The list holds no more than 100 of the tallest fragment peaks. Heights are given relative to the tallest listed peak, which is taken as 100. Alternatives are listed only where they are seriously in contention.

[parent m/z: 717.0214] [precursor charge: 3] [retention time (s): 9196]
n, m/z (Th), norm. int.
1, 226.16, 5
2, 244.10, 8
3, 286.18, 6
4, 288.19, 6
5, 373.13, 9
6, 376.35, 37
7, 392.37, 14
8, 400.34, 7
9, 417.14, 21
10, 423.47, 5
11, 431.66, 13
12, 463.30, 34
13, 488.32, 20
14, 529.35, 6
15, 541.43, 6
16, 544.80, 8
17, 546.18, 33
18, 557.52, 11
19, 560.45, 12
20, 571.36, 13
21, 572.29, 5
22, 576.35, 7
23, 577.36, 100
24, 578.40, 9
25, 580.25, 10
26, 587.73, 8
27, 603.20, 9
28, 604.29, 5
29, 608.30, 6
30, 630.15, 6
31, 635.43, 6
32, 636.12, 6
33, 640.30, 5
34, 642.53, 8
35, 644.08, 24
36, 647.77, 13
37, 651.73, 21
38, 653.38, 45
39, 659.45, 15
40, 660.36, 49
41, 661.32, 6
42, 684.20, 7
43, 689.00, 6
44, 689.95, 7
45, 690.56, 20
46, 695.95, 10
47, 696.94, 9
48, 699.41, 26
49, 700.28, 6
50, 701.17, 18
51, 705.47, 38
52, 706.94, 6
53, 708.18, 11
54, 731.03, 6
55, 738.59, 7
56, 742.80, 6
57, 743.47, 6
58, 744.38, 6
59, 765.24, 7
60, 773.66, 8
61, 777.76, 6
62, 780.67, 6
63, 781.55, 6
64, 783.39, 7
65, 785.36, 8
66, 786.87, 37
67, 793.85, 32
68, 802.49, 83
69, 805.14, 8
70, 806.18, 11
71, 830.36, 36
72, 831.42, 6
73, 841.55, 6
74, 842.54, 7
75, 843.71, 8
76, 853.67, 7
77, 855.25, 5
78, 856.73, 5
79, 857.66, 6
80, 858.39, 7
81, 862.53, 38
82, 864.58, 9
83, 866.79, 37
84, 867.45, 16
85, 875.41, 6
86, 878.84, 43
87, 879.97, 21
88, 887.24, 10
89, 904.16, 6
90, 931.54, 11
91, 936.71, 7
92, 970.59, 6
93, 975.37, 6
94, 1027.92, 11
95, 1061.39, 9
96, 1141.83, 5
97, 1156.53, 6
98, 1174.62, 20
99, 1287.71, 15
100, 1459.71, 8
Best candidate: (ac)-MNEEGQVC(cam)ALLGDINSK(tmt) (confidence 99%)
Precursor error: +1.4 ppm
Share of listed intensity explained: 48%
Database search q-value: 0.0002
Species: Paratrimastix pyriformis
Measured neutral mass: 2148.042 Da
Residues whose order the peaks leave open: M1-N2, Q6-V7, G12-D13
Explained peaks: 288.19 is b_2 | 376.35 is y_1 | 417.14 is b_3 | 463.30 is y_2 | 488.32 is y_7²⁺ | 544.80 is y_8²⁺ | 546.18 is b_4 | 571.36 is y_9-H2O²⁺ | 577.36 is y_3 | 578.40 is y_3 13C | 580.25 is y_9²⁺ | 587.73 is b_10²⁺ | 603.20 is b_5 | 660.36 is y_10²⁺ | 690.56 is y_4 | 786.87 is b_14²⁺ | 802.49 is y_13²⁺ | 830.36 is b_7 | 831.42 is b_7 13C | 862.53 is y_6 | 866.79 is y_14²⁺ | 887.24 is b_16²⁺ | 931.54 is y_15²⁺ | 1061.39 is b_9 | 1156.53 is b_10-H2O | 1174.62 is b_10 | 1287.71 is b_11 | 1459.71 is b_13

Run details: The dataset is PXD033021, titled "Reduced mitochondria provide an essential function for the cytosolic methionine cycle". The sample was taken from Paratrimastix pyriformis. Sample conditions: material: cells; tmt channels: differential centrifugation subcellular fractions (LOPIT). The protein sample was treated with trypsin for digestion. The measurements used Orbitrap Fusion as the mass spectrometer and CID for fragmentation. Fragment tolerance: 0.5 m/z.